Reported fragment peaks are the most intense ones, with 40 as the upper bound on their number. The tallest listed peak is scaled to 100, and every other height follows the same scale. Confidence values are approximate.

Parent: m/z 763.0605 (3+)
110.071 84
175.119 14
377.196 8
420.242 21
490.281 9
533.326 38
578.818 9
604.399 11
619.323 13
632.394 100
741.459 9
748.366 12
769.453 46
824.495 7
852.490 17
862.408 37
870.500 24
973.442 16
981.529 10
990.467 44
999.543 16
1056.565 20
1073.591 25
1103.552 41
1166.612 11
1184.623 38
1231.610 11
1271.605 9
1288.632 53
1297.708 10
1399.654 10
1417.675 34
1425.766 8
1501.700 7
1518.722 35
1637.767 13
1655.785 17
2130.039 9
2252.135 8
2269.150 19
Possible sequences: {"(+304.21)-DLVHTEGQLQNEEIMAR": 0.99}
Calculated mass: 2286.1599 Da
Mass error: -0.1 ppm
Cleavages seen: 15 of 16
Protein: Intraflagellar transport 25 (Ift25, B1WC57)
Protein's organism: Rattus norvegicus
Neutral mass: 2286.160 Da
Order not fixed by the main ion series: M15-A16
Assigned peaks:
mz,ion
110.071,imm(H)
175.119,y1
377.196,y3
420.242,b1
490.281,y4
533.326,b2
604.399,a3
619.323,y5
632.394,b3
741.459,a4
748.366,y6
769.453,b4
852.490,b5-18
862.408,y7
870.500,b5
973.442,y8-17
981.529,b6-18
990.467,y8
999.543,b6
1056.565,b7
1103.552,y9
1166.612,b8-18
1184.623,b8
1231.610,y10
1271.605,y11-17
1288.632,y11
1297.708,b9
1399.654,y12-18
1417.675,y12
1425.766,b10
1501.700,y13-17
1518.722,y13
1637.767,y14-18
1655.785,y14

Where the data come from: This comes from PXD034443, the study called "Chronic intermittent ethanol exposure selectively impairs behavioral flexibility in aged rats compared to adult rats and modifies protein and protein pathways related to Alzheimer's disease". Sampled organism(s): Rattus norvegicus. Recorded for this sample: material: hippocampus; time: young adult (8 weeks old at start); tmt mix: ethanol gavage and water gavage rats; fraction: 11. Proteolysis: trypsin. The spectra were recorded on Q Exactive HF.